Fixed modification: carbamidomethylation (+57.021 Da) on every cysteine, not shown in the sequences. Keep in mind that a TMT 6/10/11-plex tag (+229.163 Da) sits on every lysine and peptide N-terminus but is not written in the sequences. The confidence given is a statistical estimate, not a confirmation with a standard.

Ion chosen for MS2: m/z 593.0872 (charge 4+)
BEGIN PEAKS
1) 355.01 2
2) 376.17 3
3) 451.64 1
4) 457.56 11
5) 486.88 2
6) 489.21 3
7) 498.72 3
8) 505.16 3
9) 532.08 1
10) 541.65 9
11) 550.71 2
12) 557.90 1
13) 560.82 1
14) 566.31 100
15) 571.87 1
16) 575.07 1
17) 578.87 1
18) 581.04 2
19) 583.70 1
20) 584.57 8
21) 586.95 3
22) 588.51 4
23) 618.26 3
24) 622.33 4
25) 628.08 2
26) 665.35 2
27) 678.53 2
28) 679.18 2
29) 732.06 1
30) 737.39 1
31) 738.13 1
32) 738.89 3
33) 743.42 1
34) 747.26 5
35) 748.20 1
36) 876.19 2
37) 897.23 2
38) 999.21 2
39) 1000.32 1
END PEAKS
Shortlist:
1. QEIGNLDKHEELEK	0.99
Modified residues: only the fixed ones | Monoisotopic mass: 2368.3207 Da | Matched intensity: 22% | Bonds covered: 5 of 13 | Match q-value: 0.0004 | Source protein: Serine palmitoyltransferase 2 (Sptlc2, P97363) | Residues whose order the peaks leave open: Q1-D7, K8-E10
Annotated peaks: 376.17 is y1, 457.56 is y7^3, 505.16 is y2, 541.65 is b10^3, 584.57 is b11^3 or y11-H2O^3, 588.51 is prec-H2O^4, 618.26 is y3, 999.21 is b7, 1000.32 is b7+i

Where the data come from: Sample from Mus musculus. Protease for the digest: trypsin. Fragmentation by CID. MS2 resolution: low (0.5 m/z tolerance).